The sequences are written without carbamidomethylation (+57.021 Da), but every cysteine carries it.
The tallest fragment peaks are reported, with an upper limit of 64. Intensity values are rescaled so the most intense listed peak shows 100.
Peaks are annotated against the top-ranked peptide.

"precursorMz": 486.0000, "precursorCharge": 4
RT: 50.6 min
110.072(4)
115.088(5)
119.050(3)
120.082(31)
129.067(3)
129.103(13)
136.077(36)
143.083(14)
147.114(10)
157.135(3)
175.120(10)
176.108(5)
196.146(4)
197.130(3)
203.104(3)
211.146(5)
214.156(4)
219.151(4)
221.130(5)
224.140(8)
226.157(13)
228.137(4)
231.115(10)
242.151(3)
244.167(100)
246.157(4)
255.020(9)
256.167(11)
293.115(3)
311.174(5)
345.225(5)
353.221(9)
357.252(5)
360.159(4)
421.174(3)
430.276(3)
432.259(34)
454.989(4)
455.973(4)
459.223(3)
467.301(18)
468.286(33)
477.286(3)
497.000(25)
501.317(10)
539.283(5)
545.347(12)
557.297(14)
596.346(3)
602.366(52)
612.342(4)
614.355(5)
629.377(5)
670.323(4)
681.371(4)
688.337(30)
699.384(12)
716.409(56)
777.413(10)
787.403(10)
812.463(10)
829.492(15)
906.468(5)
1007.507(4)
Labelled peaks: y1+ +K = 147.114 | y2+ +P = 244.167 | y3+ +I = 357.252 | y5+ +EQ = 614.355 | y6+ +Y = 777.413 | y7+ +E = 906.468 | y8+ +T = 1007.507 | b5+ = 557.297 | b6+ +M = 688.337 | b7+ +V = 787.403 | y1-H2O+ = 129.103 | y2-H2O+ = 226.157 | y4-H2O+ = 467.301 | y4-NH3+ = 468.286 | y5-H2O+ = 596.346 | b3-H2O+ = 353.221 | b5-H2O+ = 539.283 | b6-H2O+ = 670.323 | b8-NH3++ = 459.223 | IP internal = 211.146 | QI-CO internal = 214.156 | MV internal = 231.115 | QI internal = 242.151 | EY internal = 293.115 | YEQ internal = 421.174 | imm F = 120.082 | imm Y = 136.077
Peptide call: KLEEGMVFTEYEQIPK (prob. 99%)
PTMs: none; Elemental formula: C88H137N19O28S; Theoretical neutral mass: 1939.9601 Da; Mass error: +5.5 ppm; Bonds covered: 10 of 15; Source protein: Tyrosine-protein phosphatase non-receptor type 14 (PTPN14, Q15678); Location: 903-918; Neutral mass: 1939.971 Da; Stretches of unproven order: K1-G5, E12-Q13

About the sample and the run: The sample material stems from Homo sapiens. Proteins were proteolysed with trypsin. Precursor fragmentation: HCD.